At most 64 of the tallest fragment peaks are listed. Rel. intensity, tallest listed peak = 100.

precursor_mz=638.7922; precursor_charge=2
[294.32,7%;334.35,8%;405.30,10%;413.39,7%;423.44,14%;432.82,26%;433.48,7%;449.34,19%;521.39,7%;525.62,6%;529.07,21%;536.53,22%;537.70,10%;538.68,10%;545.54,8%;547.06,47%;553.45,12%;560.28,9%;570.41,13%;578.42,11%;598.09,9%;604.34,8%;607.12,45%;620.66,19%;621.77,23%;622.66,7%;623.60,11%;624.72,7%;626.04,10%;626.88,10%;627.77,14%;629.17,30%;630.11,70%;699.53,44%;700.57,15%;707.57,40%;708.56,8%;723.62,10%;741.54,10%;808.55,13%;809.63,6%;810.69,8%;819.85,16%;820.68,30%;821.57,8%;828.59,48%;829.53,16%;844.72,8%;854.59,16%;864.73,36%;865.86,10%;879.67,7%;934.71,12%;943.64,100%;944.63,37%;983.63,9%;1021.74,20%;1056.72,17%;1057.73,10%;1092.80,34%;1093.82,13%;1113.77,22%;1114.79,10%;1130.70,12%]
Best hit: YGIDEYLEM(+15.99)K (confident)
Modified residues: oxidation on M9 | Formula: C57H85N11O20S | Calculated mass: 1275.5693 Da | Precursor mass error: +0.4 ppm | Share of listed intensity explained: 47%
Assigned peaks: y2 = 294.32; b3 = 334.35; y3 = 423.44; b4 = 449.34; y8 2+ = 529.07; y4 = 536.53; y4 isotope = 537.70; b5 = 578.42; prec-H2O 2+ = 630.11; y5 = 699.53; y5 isotope = 700.57; b6 = 741.54; y6-H2O = 810.69; y6 = 828.59; y6 isotope = 829.53; b7 = 854.59; y7 = 943.64; y7 isotope = 944.63; b8 = 983.63; y8 = 1056.72; y8 isotope = 1057.73; y9 = 1113.77; y9 isotope = 1114.79; b9 = 1130.70

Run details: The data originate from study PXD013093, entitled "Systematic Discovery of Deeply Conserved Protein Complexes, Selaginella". The sample is from Selaginella moellendorffii. Experimental condition: run type: fraction series; material: green tissue; extract: native protein extract, size exclusion chromatography; fraction: SEC fraction 20. Digestion enzyme: trypsin. Analysis was carried out on Orbitrap Fusion Lumos. Fragment tolerance: 0.5 m/z.